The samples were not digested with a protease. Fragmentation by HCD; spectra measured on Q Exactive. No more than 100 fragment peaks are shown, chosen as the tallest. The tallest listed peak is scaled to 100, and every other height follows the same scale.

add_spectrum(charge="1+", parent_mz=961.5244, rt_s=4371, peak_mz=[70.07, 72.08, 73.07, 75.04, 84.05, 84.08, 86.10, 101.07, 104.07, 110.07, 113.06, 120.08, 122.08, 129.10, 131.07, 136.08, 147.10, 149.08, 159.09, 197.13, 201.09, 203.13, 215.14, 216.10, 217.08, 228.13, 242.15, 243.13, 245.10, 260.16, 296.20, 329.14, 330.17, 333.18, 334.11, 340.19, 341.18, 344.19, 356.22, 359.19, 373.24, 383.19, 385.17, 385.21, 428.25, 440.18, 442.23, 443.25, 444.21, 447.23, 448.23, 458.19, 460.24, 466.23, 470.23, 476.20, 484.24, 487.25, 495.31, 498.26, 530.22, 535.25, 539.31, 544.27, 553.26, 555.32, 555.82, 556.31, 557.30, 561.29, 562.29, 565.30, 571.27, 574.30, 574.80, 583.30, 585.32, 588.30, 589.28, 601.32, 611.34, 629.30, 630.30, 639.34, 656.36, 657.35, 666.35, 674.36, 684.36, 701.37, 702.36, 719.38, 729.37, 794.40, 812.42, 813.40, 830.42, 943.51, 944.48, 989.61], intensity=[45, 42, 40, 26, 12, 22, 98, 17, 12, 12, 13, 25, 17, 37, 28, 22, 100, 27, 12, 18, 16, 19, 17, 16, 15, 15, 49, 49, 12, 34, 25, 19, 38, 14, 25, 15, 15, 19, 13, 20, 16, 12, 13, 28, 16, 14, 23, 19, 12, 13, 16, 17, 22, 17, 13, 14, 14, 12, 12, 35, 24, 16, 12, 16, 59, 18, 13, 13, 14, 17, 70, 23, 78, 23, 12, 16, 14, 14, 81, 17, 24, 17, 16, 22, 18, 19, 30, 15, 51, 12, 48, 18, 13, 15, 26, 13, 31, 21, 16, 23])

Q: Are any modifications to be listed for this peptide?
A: Negative.

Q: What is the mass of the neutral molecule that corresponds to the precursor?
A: In daltons, 960.517, from (m/z − 1.00728) × 1.

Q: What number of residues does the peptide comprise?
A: 9 amino acid residues.

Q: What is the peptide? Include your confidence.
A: LETSSALQL (prob. 99%)

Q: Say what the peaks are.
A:
imm. E-H2O	84.05
imm. L/I	86.10
imm. Q	101.07
a2	215.14
y2-H2O	242.15
b2	243.13
y2	260.16
b3	344.19
internal SSAL	359.19
y3	373.24
a6	561.29
b6-H2O	571.27
b6	589.28
y6-NH3	601.32
b7-H2O	684.36
y7-H2O	701.37
b7	702.36
y7	719.38
b8-H2O	812.42
b8-NH3	813.40
b8	830.42
precursor-H2O	943.51
precursor-NH3	944.48

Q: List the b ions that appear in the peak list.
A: b2, b3, b6, b7 and b8.

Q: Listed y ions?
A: y2, y3 and y7.

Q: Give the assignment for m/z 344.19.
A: The identity of the m/z 344.19 peak is b3: the first 3 residues (LET), charge 1+.

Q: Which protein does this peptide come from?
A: Peroxisome proliferator-activated receptor gamma coactivator-related protein 1 (PPRC1, Q5VV67), residues 381 to 389.